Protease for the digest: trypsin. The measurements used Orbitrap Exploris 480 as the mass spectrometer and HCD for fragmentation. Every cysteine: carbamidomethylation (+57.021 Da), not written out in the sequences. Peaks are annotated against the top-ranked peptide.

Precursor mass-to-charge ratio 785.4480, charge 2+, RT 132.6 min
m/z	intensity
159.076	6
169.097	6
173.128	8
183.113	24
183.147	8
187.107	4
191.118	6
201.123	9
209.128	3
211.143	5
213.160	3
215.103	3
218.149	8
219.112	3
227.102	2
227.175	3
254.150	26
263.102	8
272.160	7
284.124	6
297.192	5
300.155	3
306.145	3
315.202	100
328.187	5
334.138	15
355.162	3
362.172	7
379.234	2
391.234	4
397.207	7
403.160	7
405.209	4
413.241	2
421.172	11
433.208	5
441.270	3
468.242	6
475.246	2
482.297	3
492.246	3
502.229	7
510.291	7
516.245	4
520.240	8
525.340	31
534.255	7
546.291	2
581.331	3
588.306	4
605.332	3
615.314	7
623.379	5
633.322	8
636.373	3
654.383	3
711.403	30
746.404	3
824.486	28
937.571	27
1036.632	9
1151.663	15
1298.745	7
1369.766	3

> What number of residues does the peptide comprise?
Peptide length = 15 residues.

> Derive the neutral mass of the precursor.
Multiplying (m/z − 1.00728) by 2 gives a neutral mass of 1568.881 Da.

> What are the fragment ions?
- 218.149: y2+
- 315.202: y3+
- 525.340: y5+
- 654.383: y6+
- 711.403: y7+
- 824.486: y8+
- 937.571: y9+
- 1036.632: y10+
- 1151.663: y11+
- 1298.745: y12+
- 1369.766: y13+
- 201.123: b2+
- 272.160: b3+
- 534.255: b5+
- 633.322: b6+
- 746.404: b7+
- 297.192: y3-H2O+
- 636.373: y6-H2O+
- 183.113: b2-H2O+
- 254.150: b3-H2O+
- 516.245: b5-H2O+
- 615.314: b6-H2O+
- 173.128: a2+
- 605.332: a6+
- 159.076: int SA
- 169.097: int PA
- 183.147: int PI-CO
- 187.107: int DV-CO
- 191.118: int AF-CO
- 211.143: int PI
- 213.160: int VI
- 215.103: int DV
- 219.112: int AF
- 227.102: int EP
- 227.175: int IL
- 263.102: int FD
- 284.124: int GEP
- 300.155: int LGE
- 306.145: int SAF
- 328.187: int DVI
- 334.138: int AFD
- 362.172: int FDV
- 379.234: int PIPA
- 397.207: int LGEP
- 413.241: int ILGE
- 421.172: int SAFD
- 433.208: int AFDV
- 441.270: int DVIL

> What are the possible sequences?
LSAFDVILGEPIPAK
Confidence in the match: 99%

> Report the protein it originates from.
Phosphoribosylaminoimidazole-succinocarboxamide synthase (purC, Q1LR36), residues 40 to 54.